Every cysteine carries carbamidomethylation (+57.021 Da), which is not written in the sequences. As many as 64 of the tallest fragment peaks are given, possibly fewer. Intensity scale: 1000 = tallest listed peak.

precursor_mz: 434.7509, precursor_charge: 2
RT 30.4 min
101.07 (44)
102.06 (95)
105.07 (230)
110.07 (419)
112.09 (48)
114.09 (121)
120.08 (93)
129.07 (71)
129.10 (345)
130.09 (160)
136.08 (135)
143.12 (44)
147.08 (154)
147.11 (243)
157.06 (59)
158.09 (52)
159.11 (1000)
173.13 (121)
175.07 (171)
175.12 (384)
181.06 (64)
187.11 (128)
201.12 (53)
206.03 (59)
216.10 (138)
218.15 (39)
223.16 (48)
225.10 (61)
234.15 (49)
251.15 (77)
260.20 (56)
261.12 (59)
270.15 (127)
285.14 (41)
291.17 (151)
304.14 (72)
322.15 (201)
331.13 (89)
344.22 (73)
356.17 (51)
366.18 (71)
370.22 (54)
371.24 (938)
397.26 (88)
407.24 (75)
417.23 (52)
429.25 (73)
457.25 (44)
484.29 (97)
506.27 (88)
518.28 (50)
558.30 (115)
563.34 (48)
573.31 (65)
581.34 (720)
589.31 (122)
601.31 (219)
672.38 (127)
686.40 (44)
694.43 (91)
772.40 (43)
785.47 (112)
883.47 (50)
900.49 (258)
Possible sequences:
* SSLPSHIK	0.99
PTMs: none | Chemical formula: C38H65N11O12 | Calculated mass: 867.4814 Da | Mass error: +6.7 ppm | Matched intensity: 35% | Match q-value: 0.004 | Cleavage: one end was not made by the enzyme | Stretches of unproven order: none
Identified fragments:
101.07 (44) unknown
102.06 (95) unknown
105.07 (230) unknown
110.07 (419) imm(H)
112.09 (48) unknown
114.09 (121) unknown
120.08 (93) unknown
129.07 (71) unknown
129.10 (345) y1-18
130.09 (160) y1-17
136.08 (135) unknown
143.12 (44) unknown
147.08 (154) a2
147.11 (243) y1
157.06 (59) b2-18
158.09 (52) unknown
159.11 (1000) unknown
173.13 (121) unknown
175.07 (171) b2
175.12 (384) unknown
181.06 (64) unknown
187.11 (128) unknown
201.12 (53) unknown
206.03 (59) unknown
216.10 (138) unknown
218.15 (39) unknown
223.16 (48) unknown
225.10 (61) unknown
234.15 (49) unknown
251.15 (77) unknown
260.20 (56) y2
261.12 (59) unknown
270.15 (127) b3-18
285.14 (41) unknown
291.17 (151) y5^2
304.14 (72) internal PSH-18
322.15 (201) internal PSH
331.13 (89) unknown
344.22 (73) unknown
356.17 (51) unknown
366.18 (71) unknown
370.22 (54) unknown
371.24 (938) unknown
397.26 (88) y3
407.24 (75) unknown
417.23 (52) unknown
429.25 (73) unknown
457.25 (44) unknown
484.29 (97) y4
506.27 (88) unknown
518.28 (50) unknown
558.30 (115) unknown
563.34 (48) y5-18
573.31 (65) unknown
581.34 (720) y5
589.31 (122) unknown
601.31 (219) unknown
672.38 (127) unknown
686.40 (44) unknown
694.43 (91) y6
772.40 (43) unknown
785.47 (112) unknown
883.47 (50) unknown
900.49 (258) unknown

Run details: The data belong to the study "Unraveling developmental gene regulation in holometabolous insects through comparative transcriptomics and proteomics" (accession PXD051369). Material from Bombyx mori was analysed. Sample conditions: material: whole animal; time: pupa, day 3 post-pupation; stage: pupa. The peptides come from proteins digested with trypsin. The measurements used Orbitrap Exploris 480 as the mass spectrometer and HCD for fragmentation.